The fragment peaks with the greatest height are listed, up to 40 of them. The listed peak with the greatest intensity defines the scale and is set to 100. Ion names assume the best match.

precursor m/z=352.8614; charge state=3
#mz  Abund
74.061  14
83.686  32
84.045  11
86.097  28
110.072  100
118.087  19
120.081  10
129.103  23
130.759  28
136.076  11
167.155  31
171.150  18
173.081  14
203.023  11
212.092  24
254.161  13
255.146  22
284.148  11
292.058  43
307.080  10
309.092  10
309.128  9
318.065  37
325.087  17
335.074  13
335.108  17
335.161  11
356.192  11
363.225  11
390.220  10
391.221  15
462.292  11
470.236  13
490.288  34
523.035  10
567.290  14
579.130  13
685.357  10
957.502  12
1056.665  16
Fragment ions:
118.087	y1+ +V
255.146	y2+ +H
356.192	y3+ +T
470.236	y4+ +N
567.290	y5+ +P
284.148	y5++
957.502	y8+ +PRH
490.288	b4+
462.292	a4+
391.221	int PRH
74.061	T immonium
110.072	H immonium
Interpretation: VPRHPNTHV (prob. 99%)
Chemical formula: C46H73N17O12 | Theoretical neutral mass: 1055.5625 Da | Mass error: -0.1 ppm | Explained intensity: 36% | Cleavages seen: 6 of 8 | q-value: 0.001 | Source protein: Friend leukemia integration 1 transcription factor (FLI1, Q01543) | Position in protein: 436-444

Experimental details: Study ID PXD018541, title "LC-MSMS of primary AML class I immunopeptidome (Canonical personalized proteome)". Sample from Homo sapiens. Conditions of this sample: material: leukemic blasts; clinical group: acute myeloid leukemia; extract: MHC class I peptides. No digest: the peptides were measured without adding a protease. Instrument used: Q Exactive HF.